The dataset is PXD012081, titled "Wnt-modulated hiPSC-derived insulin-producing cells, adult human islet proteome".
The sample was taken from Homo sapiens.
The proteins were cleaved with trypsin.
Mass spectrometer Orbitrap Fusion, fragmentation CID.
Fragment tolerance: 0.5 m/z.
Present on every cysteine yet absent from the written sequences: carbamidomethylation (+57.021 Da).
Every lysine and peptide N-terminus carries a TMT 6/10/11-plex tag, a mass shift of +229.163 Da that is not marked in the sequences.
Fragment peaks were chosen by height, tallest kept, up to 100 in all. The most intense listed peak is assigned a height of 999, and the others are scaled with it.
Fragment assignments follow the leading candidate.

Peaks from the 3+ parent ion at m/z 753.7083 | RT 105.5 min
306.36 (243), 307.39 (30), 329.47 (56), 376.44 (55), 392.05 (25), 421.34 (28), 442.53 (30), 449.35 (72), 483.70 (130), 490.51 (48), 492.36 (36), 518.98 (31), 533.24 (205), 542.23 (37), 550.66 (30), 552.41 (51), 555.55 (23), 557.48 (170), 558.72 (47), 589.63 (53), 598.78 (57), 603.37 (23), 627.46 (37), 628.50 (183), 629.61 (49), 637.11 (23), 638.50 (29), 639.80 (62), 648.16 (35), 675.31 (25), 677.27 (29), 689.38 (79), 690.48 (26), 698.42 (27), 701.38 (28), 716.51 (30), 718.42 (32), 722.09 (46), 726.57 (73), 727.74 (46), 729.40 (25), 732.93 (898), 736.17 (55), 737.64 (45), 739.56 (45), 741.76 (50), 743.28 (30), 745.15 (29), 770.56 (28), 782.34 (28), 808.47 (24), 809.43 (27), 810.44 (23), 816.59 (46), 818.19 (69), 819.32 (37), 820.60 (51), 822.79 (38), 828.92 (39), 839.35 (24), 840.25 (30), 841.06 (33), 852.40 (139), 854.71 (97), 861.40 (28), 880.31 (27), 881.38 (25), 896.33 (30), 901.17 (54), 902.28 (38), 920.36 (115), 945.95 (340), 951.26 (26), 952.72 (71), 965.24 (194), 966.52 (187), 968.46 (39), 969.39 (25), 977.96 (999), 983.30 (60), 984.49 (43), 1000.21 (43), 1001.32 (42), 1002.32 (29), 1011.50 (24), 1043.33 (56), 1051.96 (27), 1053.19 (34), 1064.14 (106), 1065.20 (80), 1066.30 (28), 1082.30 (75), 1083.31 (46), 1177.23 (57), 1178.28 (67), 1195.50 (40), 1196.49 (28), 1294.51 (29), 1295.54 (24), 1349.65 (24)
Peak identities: 818.19 y6+; 965.24 y7+; 1064.14 y8+; 557.48 b3+; 628.50 b4+; 782.34 b6+; 839.35 b7+; 896.33 b8+; 1195.50 b11+; 854.71 b15++; 920.36 b16++; 977.96 b17++; 629.61 b4+ M+1; 819.32 y6+ M+1; 1065.20 y8+ M+1; 1196.49 b11+ M+1
Best match: VLDAPGGGSVLVM[Oxidation]EHMDMR - 0.99
Mods: oxidation on M13
Chemical formula: C92[13C]4H160N25[15N]O30S3
Theoretical neutral mass: 2258.1060 Da
Precursor mass error: -1.3 ppm
Explained intensity: 30%
Backbone bonds with an ion: 11 of 18
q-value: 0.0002
Source protein: Ketosamine-3-kinase (FN3KRP, Q9HA64)
Organism: Homo sapiens
Neutral mass: 2258.103 Da